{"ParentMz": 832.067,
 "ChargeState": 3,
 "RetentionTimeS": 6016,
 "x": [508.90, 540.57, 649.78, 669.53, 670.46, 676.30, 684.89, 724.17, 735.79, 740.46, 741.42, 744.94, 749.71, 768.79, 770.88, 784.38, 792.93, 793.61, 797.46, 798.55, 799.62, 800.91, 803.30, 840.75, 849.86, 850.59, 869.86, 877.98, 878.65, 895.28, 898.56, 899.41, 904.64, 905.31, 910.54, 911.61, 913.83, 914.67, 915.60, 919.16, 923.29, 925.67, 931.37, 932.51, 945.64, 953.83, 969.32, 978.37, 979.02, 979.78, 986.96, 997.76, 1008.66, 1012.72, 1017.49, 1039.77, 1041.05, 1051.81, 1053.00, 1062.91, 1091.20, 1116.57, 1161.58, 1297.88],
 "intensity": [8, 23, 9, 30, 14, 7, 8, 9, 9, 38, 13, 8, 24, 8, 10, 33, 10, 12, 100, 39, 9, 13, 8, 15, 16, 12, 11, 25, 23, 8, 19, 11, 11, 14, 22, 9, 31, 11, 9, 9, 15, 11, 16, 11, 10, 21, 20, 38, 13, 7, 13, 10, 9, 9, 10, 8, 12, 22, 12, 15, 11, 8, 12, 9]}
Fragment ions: y5 (669.53); y6 +A (740.46); y7 +G (797.46); y8 +L (910.54); b10 (1039.77); b13^2 +EEA (684.89); b14^2 +E (749.71); b15^2 +S (792.93); b16^2 +L (849.86); b17^2 +G (877.98); b18^2 +A (913.83); b19^2 +E (978.37); b20^2 +F (1051.81); y5 iso1 (670.46); y6 iso1 (741.42); y7 iso1 (798.55); y8 iso1 (911.61)
Proposed sequence: RLLGEAQGDVEEAESLGAEFM[+15.9949]AR (almost certain, 99%)
Calculated mass: 2493.1806 Da; Share of listed intensity explained: 44%; Bonds covered: 9 of 22; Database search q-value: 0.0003; Protein: Small ribosomal subunit protein uS4 (rps4, A0A558G966); Residues: 56-78; Protein's organism: Haloferax volcanii; Order not fixed by the main ion series: R1-V10, E11-A13, M21-R23

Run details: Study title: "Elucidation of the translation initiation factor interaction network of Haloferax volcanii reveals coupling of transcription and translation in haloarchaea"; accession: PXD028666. Sampled organism(s): Haloferax volcanii. Experimental condition: material: cytoplasmic extract, nickel affinity eluate; extract: His6-tag co-affinity isolation, tryptic digest. Enzyme: trypsin. Mass spectrometer LTQ Orbitrap Velos, fragmentation CID. Expect fragment mass errors of up to 0.5 m/z.